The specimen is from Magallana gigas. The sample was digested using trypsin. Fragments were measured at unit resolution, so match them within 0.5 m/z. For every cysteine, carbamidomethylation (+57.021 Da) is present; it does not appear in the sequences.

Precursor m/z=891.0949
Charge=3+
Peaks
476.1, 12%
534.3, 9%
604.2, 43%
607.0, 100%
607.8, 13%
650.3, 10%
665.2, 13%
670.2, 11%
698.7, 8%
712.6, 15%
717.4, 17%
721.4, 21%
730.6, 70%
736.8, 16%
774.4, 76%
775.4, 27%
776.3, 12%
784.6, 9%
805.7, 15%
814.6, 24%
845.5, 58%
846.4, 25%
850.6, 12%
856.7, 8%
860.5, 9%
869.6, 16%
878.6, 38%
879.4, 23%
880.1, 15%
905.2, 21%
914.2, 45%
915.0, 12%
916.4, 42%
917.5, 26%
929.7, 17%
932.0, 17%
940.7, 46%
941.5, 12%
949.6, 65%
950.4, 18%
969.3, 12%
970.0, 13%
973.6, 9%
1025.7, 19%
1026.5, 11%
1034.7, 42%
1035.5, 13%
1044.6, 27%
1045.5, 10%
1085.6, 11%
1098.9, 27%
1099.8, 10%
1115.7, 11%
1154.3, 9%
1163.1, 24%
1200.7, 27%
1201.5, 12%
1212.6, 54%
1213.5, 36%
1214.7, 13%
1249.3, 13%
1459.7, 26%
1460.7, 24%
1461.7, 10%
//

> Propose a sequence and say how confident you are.
DRPGQFIGTIDDGSPAQAAGLQEGDR
Assignment confidence: 99%

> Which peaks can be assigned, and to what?
476.1 (y4); 604.2 (y5); 717.4 (y6); 774.4 (y7); 845.5 (y8); 916.4 (y9); 1044.6 (y10); 1115.7 (y11); 1212.6 (y12); 607.0 (y12^2); 650.3 (y13^2); 736.8 (y15^2); 850.6 (y17^2); 929.7 (y19^2); 1085.6 (b10); 1459.7 (b14); 730.6 (b14^2); 878.6 (b17^2); 914.2 (b18^2); 949.6 (b19^2); 1034.7 (b21^2); 1098.9 (b22^2); 1163.1 (b23^2); 1249.3 (b25^2); 721.4 (b14-H2O^2); 869.6 (b17-H2O^2); 940.7 (b19-H2O^2); 1025.7 (b21-H2O^2); 1154.3 (b23-H2O^2); 814.6 (b16^2 or b7); 1200.7 (b11 or y24^2); 775.4 (y7 M+1); 846.4 (y8 M+1); 917.5 (y9 M+1); 1045.5 (y10 M+1); 1213.5 (y12 M+1); 1460.7 (b14 M+1)

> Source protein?
PDZ domain-containing protein (A0A8W8MQE5), residues 233 to 258; number of other genes with the same peptide: 1.

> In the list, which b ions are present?
b10, b14, b17, b18, b19, b21, b22, b23 and b25.